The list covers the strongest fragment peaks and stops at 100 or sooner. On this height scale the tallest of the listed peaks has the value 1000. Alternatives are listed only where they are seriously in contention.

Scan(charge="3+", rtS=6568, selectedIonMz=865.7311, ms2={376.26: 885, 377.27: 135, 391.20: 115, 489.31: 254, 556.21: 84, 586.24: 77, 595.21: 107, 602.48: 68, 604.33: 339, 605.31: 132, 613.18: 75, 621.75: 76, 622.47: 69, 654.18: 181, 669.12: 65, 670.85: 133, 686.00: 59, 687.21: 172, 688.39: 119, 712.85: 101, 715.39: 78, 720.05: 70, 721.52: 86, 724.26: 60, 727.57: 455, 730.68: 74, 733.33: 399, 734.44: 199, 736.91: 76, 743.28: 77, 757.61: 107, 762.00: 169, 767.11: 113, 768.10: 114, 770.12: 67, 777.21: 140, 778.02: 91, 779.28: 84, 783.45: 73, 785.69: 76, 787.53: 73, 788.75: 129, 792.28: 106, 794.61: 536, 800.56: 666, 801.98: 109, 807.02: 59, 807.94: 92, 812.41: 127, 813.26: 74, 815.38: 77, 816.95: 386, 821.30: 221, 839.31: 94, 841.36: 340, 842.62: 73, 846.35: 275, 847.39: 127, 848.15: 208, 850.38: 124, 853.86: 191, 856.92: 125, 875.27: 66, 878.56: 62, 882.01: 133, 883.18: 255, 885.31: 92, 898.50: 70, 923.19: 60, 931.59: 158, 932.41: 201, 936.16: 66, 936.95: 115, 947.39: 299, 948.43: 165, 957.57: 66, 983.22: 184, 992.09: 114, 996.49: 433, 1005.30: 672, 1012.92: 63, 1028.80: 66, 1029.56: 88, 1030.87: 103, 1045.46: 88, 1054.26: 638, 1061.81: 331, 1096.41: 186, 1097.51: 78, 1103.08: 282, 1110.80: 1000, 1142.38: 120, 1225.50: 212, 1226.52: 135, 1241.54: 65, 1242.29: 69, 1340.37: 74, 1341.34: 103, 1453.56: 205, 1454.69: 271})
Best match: (tmt)-NDDIS(ph)ELEDLS(ph)ELEDLK(tmt), very strong, 99%
Modifications: a TMT 6/10/11-plex tag on the N-terminus, phosphorylation on S5, phosphorylation on S11 and a TMT 6/10/11-plex tag on K17
Monoisotopic mass: 2594.1695 Da
Mass error: +0.8 ppm
Matched intensity: 52%
Bond coverage: 11 of 16
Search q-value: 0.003
Protein: SWI/SNF-related matrix-associated actin-dependent regulator of chromatin subfamily A containing DEAD/H box 1 (SMARCAD1, Q9H4L7)
Position in protein: 142-158
Organism: Homo sapiens
Ions assigned: 376.26 -> y1, 377.27 -> y1 13C, 489.31 -> y2, 556.21 -> b3-H2O, 586.24 -> y3-H2O, 604.33 -> y3, 605.31 -> y3 13C, 613.18 -> b8++, 621.75 -> b9-H3PO4++, 670.85 -> b9++, 686.00 -> y9++, 687.21 -> b4, 715.39 -> y4-H2O, 727.57 -> b10++, 733.33 -> y4, 734.44 -> y4 13C, 762.00 -> b11-H3PO4++, 801.98 -> b11-H2O++, 807.02 -> y11++, 846.35 -> y5, 847.39 -> y5 13C, 875.27 -> b12++, 885.31 -> b6-H3PO4, 947.39 -> b14-H3PO4++, 957.57 -> y6-H2O, 983.22 -> b6, 996.49 -> b14++, 1005.30 -> b15-H3PO4++, 1054.26 -> b15++, 1061.81 -> b16-H3PO4++, 1096.41 -> b7, 1097.51 -> b7 13C, 1110.80 -> b16++, 1142.38 -> y7, 1225.50 -> b8, 1226.52 -> b8 13C, 1340.37 -> b9, 1453.56 -> b10

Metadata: The sample derives from Homo sapiens. Sample details: strain: HEK293T; material: cells; extract: phosphopeptide enrichment (Fe-NTA); fraction: 2. Digested with trypsin. MS2 spectra: CID, acquired on Orbitrap Fusion Lumos. Fragment masses are of low resolution, good to about 0.5 m/z.